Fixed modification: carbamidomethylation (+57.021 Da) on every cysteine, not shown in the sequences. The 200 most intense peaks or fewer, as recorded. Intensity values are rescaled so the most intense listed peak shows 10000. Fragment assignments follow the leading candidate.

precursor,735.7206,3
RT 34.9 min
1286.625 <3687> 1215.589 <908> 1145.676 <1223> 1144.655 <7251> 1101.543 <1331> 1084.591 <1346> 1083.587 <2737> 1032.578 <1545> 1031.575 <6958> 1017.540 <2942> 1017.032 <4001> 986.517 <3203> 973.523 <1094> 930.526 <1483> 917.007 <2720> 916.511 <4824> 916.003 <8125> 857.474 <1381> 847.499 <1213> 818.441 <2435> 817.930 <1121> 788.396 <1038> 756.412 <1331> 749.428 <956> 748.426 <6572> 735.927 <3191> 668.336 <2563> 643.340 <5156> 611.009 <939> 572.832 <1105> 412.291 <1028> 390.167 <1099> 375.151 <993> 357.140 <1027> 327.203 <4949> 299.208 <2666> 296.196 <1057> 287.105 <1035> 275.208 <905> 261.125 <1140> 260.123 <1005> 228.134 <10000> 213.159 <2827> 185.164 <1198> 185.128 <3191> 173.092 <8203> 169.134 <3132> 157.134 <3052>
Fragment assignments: y6 (748.426), y7 +V (847.499), y14++ (817.930), y16++ +PV (916.003), y17++ +D (973.523), y18++ +S (1017.032), b2 +TA (173.092), b3 +S (260.123), b4 +D (375.151), b4-H2O (357.140), PVV internal (296.196), PYE internal (390.167), y6 13C (749.428), y16++ 13C (916.511), y16++ 13C2 (917.007), y18++ 13C (1017.540)
Possible peptides:
- TASDPVVEKDKGMVPYEIVK: high
Modifications: none; Elemental formula: C98H161N23O32S; Explained intensity: 35%; Bonds covered: 6 of 19; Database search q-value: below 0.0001; From protein: Chaperone protein DnaK (dnaK, P20442); Protein positions: 76-95; Stretches of unproven order: T1-A2, P5-V6, V7-M13, P15-K20
Likely co-fragmented peptide: AIANDETLPLEER, charge 2, m/z 735.87; its peaks: b2 (185.128), y5 (643.340), y7 (857.474), y8 (986.517), y9 (1101.543), y10 (1215.589), y11 (1286.625)

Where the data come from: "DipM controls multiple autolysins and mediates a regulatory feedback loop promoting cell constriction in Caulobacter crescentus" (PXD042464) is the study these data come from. Sample organism: Caulobacter vibrioides. Peptides were generated by digestion with trypsin. These are HCD spectra acquired on Q Exactive Plus.